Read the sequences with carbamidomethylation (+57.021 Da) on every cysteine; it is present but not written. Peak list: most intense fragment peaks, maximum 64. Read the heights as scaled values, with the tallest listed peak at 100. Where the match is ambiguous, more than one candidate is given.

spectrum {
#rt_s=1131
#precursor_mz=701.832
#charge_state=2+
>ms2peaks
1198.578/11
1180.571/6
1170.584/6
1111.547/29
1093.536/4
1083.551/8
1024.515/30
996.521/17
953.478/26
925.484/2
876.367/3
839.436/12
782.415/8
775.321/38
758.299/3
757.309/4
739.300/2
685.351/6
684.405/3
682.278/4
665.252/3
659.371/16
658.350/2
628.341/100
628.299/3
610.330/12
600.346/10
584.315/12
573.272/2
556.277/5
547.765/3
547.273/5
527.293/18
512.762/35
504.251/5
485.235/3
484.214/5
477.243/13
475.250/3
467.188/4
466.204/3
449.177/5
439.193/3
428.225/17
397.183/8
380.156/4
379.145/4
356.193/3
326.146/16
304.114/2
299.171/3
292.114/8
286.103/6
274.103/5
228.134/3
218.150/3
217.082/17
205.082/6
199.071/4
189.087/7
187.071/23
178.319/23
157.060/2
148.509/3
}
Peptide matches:
  RVGDVTPGGNASSEG (confidence 99%)
Modified residues: none; Elemental formula: C55H91N19O24; Backbone bonds with an ion: 9 of 14
Identified fragments: y(2)-H2O 187.071 | internal SE-CO 189.087 | internal SE-H2O 199.071 | y(2) 205.082 | internal SE 217.082 | y(3)-H2O 274.103 | internal SSE-H2O 286.103 | y(3) 292.114 | internal SSE 304.114 | internal PGGN 326.146 | y(4) 379.145 | internal PGGNA 397.183 | b(4) 428.225 | b(10)++ 477.243 | internal PGGNAS 484.214 | b(11)-NH3++ 504.251 | b(11)++ 512.762 | b(5) 527.293 | b(12)-H2O++ 547.273 | b(12)-NH3++ 547.765 | b(12)++ 556.277 | a(6) 600.346 | b(6)-H2O 610.330 | b(6) 628.341 | y(9)-H2O 757.309 | y(9)-NH3 758.299 | y(9) 775.321 | b(8) 782.415 | b(9) 839.436 | y(10) 876.367 | a(10) 925.484 | b(10) 953.478 | a(11) 996.521 | b(11) 1024.515 | a(12) 1083.551 | b(12)-H2O 1093.536 | b(12) 1111.547 | a(13) 1170.584 | b(13)-H2O 1180.571 | b(13) 1198.578

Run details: The proteins had been digested by trypsin. Ion dissociation was performed by HCD.